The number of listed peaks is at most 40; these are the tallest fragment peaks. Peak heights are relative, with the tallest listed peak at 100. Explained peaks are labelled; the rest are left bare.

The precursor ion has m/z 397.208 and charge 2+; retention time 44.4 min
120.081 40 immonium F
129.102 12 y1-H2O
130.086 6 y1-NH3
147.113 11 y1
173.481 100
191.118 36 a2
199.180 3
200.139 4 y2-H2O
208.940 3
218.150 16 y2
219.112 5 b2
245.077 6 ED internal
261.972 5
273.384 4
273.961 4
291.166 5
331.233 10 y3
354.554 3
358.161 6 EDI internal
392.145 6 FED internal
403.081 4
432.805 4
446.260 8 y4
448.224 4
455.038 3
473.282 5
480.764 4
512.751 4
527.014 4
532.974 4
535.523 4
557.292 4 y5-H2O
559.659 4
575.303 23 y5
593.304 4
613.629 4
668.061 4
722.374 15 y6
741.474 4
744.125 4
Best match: AFEDIAK - high
PTMs: none | Bond coverage: 6 of 6 | Source protein: UTP--glucose-1-phosphate uridylyltransferase (CHLRE_04g229700v5, A8ITF3) | Residues whose order the peaks leave open: none

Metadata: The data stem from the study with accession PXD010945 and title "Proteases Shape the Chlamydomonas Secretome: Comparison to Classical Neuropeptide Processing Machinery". The sample is from Chlamydomonas reinhardtii. Recorded for this sample: material: soluble secretome of mating gametes; extract: SDS-PAGE gel slice, tryptic digest. The proteins had been digested by trypsin. Instrument: Orbitrap Fusion; fragmentation: HCD.